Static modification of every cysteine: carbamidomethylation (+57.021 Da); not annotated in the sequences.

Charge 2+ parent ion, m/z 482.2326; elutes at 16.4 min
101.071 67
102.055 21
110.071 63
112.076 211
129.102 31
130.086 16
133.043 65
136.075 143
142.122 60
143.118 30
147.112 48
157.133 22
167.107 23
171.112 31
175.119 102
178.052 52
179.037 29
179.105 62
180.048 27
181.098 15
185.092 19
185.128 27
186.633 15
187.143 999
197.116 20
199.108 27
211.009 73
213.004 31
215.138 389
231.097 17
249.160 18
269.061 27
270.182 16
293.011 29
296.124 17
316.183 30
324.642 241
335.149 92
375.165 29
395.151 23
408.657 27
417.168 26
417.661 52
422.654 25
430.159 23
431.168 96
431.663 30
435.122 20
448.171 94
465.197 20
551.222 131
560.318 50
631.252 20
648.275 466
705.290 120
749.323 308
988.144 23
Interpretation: TITPSECR (prob. 0.98)
Modifications: only the fixed ones
Calculated monoisotopic mass: 962.4491 Da
Explained intensity: 62%
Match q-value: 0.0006
Neutral mass: 962.451 Da
Residues whose order the peaks leave open: T1-I2, S5-E6
Matched peaks: y1 175.12 | y2 335.15 | y4 551.22 | y5 648.28 | y5++ 324.64 | y6 749.32 | y6++ 375.17 | b2 215.14 | b3 316.18 | y5-NH3 631.25 | a2 187.14 | int(TP-CO) 171.11 | int(TP-H2O) 181.10 | int(PS) 185.09 | int(TP) 199.11 | imm. E 102.06 | imm. C(cam) 133.04

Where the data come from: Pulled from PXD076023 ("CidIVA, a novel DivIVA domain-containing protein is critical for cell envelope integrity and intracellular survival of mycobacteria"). Digested with trypsin. Fragmentation was carried out by HCD, with orbitrap as the instrument.